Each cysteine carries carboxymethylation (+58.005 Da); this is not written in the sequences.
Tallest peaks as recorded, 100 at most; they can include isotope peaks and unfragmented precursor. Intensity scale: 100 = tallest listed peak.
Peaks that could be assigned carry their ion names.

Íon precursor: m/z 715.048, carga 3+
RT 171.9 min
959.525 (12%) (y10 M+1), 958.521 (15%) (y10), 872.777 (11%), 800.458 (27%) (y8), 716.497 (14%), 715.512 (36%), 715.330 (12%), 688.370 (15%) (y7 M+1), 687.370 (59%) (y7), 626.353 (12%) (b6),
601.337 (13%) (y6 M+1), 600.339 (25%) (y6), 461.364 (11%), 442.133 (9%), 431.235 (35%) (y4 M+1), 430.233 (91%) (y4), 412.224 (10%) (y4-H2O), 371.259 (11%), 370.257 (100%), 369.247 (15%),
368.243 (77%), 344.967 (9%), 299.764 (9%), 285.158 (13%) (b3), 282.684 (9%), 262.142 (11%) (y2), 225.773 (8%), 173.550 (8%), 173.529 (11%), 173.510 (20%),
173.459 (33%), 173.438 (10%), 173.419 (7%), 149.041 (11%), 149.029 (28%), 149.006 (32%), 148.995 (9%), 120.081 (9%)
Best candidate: IGNILDLCTALSALSGIPADK (90%)
Modified residues: only the fixed ones
Elemental formula: C93H159N23O32S
Matched intensity: 40%
Bonds covered: 8 of 20
From protein: Ubiquitin carboxyl-terminal hydrolase 15 (USP15, Q9Y4E8)
Protein positions: 499-519
Neutral mass: 2142.122 Da
Residues the ladder does not order: I1-N3, I4-D6, L7-L11, S12-A13, G16-I17, P18-A19, D20-K21

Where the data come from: organism=Homo sapiens. Peptides were generated by digestion with trypsin. For these measurements the instrument was Orbitrap Fusion.